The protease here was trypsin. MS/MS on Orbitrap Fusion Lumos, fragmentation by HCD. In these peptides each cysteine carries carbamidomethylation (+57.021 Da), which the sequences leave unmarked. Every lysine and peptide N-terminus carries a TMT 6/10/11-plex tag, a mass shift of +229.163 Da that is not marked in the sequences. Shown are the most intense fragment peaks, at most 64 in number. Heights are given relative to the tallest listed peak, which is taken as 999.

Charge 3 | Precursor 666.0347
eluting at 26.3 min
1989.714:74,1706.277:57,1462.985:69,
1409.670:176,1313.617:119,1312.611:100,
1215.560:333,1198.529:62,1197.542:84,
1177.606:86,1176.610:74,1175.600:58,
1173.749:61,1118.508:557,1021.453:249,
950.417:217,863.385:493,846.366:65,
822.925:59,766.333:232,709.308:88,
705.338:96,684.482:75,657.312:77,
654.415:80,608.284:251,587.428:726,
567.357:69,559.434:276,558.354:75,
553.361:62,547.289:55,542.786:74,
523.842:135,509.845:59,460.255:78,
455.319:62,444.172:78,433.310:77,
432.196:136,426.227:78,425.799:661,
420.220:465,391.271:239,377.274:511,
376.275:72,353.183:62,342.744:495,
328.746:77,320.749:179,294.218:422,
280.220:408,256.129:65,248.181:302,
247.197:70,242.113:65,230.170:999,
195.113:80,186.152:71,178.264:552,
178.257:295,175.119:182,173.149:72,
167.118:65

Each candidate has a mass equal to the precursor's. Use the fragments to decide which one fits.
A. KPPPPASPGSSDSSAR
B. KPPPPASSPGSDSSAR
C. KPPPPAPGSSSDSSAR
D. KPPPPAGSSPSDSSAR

Which one? A, KPPPPASPGSSDSSAR. Matched b and y ion counts: 21 for A, 19 for B, 17 for C and 16 for D.

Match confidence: 0.99
Peak annotations: 167.118 (int(PP-CO)); 175.119 (y1+); 195.113 (int(PP)); 230.170 (intact tag); 242.113 (int(SPG)); 256.129 (int(PAS)); 294.218 (b1++); 342.744 (b2++); 353.183 (int(PPAS)); 391.271 (b3++); 420.220 (y4+); 432.196 (y9++); 444.172 (int(PGSSD)); 460.255 (int(PPPPA)); 523.842 (b6++); 547.289 (int(PPPPAS)); 558.354 (b7-H2O++); 559.434 (a1+); 567.357 (b7++); 587.428 (b1+); 608.284 (y13++); 684.482 (b2+); 705.338 (y15++); 709.308 (y7+); 766.333 (y8+); 846.366 (y9-NH3+); 863.385 (y9+); 950.417 (y10+); 1021.453 (y11+); 1118.508 (y12+); 1197.542 (y13-H2O+); 1198.529 (y13-NH3+); 1215.560 (y13+); 1312.611 (y14+); 1313.617 (y14+ M+1); 1409.670 (y15+)